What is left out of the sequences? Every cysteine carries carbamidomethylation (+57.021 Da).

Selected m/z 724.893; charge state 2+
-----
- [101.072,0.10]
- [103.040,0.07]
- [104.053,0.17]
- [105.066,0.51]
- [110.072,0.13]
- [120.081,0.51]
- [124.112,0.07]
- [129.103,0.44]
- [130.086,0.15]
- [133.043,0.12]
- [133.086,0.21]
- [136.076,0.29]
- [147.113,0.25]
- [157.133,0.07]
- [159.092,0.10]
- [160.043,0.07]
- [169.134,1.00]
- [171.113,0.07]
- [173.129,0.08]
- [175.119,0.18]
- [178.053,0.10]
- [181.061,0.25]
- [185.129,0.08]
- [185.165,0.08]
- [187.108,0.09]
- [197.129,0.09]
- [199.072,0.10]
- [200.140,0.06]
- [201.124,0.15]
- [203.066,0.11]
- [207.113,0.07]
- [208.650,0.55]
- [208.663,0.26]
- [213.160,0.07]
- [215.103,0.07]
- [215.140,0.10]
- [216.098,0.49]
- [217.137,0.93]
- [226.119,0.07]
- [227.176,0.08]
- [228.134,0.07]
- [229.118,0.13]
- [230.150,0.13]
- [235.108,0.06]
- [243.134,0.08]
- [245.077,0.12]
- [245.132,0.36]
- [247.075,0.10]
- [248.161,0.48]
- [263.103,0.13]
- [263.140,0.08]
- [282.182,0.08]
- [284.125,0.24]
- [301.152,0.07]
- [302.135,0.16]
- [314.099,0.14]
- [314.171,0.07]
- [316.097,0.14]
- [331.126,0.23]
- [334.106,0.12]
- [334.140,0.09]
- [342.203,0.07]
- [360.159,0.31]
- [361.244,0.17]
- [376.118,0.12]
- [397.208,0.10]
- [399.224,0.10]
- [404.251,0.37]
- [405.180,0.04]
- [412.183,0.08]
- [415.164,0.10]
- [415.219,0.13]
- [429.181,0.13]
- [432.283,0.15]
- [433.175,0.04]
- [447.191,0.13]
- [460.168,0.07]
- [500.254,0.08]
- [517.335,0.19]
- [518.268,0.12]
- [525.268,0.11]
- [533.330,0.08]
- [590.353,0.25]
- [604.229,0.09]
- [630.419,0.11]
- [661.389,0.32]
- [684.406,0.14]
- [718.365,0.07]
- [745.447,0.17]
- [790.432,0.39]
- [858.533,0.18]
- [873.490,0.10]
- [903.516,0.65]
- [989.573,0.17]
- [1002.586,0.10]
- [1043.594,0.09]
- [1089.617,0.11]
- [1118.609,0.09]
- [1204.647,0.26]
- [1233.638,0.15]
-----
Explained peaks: 147.113 = y1, 248.161 = y2, 361.244 = y3, 432.283 = y4, 533.330 = y5, 590.353 = y6, 661.389 = y7, 790.432 = y8, 903.516 = y9, 1002.586 = y10, 1089.617 = y11, 1204.647 = y12, 245.132 = b2, 360.159 = b3, 447.191 = b4, 129.103 = y1-18, 130.086 = y1-17, 230.150 = y2-18, 429.181 = b4-18, 217.137 = a2, 284.125 = internal-DSV-18, 301.152 = internal-AGTA, 302.135 = internal-DSV, 314.171 = internal-LEA, 316.097 = internal-MDS-18, 334.106 = internal-MDS, 342.203 = internal-VLE, 415.219 = internal-DSVL, 433.175 = internal-MDSV, 104.053 = immonium M
Likeliest peptide: LMDSVLEAGTALTK
Match confidence: highly likely, 90%
Molecular formula: C62H109N15O22S; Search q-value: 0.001

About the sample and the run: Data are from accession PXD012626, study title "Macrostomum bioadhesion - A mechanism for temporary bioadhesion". Sample organism: Macrostomum lignano. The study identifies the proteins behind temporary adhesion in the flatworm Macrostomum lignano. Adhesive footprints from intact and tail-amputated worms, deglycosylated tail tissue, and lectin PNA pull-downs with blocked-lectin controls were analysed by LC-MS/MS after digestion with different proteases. The sample: strain: DV1; material: tail tissue; extract: deglycosylated. Cleavage enzyme: trypsin. Run on Q Exactive, fragmented with HCD.